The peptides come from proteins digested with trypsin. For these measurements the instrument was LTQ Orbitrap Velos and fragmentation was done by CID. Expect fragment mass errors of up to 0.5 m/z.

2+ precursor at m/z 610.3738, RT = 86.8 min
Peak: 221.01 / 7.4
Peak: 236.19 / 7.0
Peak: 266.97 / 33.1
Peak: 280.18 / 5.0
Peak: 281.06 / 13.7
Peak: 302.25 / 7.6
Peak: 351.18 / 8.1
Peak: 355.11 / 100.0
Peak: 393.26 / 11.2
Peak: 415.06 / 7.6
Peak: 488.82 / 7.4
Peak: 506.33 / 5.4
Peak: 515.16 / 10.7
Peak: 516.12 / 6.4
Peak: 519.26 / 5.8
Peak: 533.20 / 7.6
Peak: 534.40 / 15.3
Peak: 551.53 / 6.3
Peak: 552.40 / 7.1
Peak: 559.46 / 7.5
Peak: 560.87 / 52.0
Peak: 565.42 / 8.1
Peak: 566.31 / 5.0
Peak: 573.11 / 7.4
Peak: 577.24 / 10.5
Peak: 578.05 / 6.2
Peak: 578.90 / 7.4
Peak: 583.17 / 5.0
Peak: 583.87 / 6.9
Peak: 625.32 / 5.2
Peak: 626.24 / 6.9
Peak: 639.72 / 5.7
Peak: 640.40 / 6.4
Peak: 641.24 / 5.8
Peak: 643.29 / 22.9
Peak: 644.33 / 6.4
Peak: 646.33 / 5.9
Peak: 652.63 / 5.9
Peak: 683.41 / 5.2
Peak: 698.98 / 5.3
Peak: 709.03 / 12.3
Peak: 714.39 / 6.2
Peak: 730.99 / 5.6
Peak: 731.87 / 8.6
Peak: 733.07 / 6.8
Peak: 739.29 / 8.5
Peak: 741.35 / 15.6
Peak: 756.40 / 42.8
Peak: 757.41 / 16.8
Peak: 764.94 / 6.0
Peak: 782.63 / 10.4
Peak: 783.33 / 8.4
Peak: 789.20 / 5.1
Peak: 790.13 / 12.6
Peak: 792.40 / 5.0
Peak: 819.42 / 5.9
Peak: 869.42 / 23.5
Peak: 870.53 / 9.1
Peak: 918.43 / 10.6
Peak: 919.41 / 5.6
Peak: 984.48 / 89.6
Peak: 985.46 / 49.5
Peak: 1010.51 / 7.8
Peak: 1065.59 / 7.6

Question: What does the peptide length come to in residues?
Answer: The peptide is 10 residues long.

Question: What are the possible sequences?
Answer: VK[+8.0142]DILQNVFK[+8.0142] [0.99]

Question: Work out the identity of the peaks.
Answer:
* 302.25 = y2
* 515.16 = y4
* 643.29 = y5
* 756.40 = y6
* 869.42 = y7
* 984.48 = y8
* 560.87 = y9(2+)
* 236.19 = b2
* 351.18 = b3
* 577.24 = b5
* 819.42 = b7
* 918.43 = b8
* 1065.59 = b9
* 626.24 = y5-NH3
* 739.29 = y6-NH3
* 644.33 = y5 iso1
* 757.41 = y6 iso1
* 870.53 = y7 iso1
* 919.41 = b8 iso1
* 985.46 = y8 iso1

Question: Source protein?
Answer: ATP-dependent DNA helicase Q1 (RECQL, P46063), residues 79 to 88.

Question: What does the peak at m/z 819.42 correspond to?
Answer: It is b7 at m/z 819.42: the first 7 residues (VKDILQN), charge 1+.

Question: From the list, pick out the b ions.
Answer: b2, b3, b5, b7, b8 and b9.

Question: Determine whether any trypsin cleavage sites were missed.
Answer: Missed sites: 0.